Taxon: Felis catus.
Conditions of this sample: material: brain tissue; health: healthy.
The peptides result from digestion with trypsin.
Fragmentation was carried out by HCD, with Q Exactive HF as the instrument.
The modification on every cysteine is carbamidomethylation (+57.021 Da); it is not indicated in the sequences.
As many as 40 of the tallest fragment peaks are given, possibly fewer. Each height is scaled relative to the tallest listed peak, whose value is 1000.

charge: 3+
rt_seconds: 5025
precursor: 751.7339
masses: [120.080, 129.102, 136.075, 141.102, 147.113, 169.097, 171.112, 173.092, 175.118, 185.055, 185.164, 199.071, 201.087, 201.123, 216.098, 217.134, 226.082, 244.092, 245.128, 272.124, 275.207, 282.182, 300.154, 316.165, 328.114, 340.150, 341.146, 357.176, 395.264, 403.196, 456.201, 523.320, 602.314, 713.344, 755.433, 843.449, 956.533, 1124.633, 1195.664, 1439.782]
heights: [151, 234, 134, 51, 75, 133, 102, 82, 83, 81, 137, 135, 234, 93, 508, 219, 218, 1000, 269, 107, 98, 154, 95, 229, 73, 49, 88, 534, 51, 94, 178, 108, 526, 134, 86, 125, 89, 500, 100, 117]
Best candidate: NEIVAEASPFAPALLQPDDKK (firm)
Monoisotopic mass: 2252.1689 Da
Precursor error: +4.9 ppm
Bond coverage: 10 of 20
From protein: Microtubule-associated protein (MAP2, A0ABI7YUH5)
Measured neutral mass: 2252.180 Da
Labelled peaks: imm(F) (120.080) | y1-H2O (129.102) | internal AP-CO (141.102) | y1 (147.113) | internal AP (169.097) | internal VA (171.112) | internal AE-CO (173.092) | internal AE (201.087) | a2 (216.098) | internal PF-CO (217.134) | b2-H2O (226.082) | b2 (244.092) | internal PF (245.128) | internal AEA (272.124) | y2 (275.207) | internal PAL (282.182) | internal VAE (300.154) | internal PFA (316.165) | internal PDD (328.114) | b3-NH3 (340.150) | internal QPD (341.146) | b3 (357.176) | internal PALL (395.264) | internal ASPF (403.196) | internal PALLQ (523.320) | y5 (602.314) | y6-NH3 (713.344) | y7 (843.449) | y8 (956.533) | y10 (1124.633) | y11 (1195.664) | y13 (1439.782)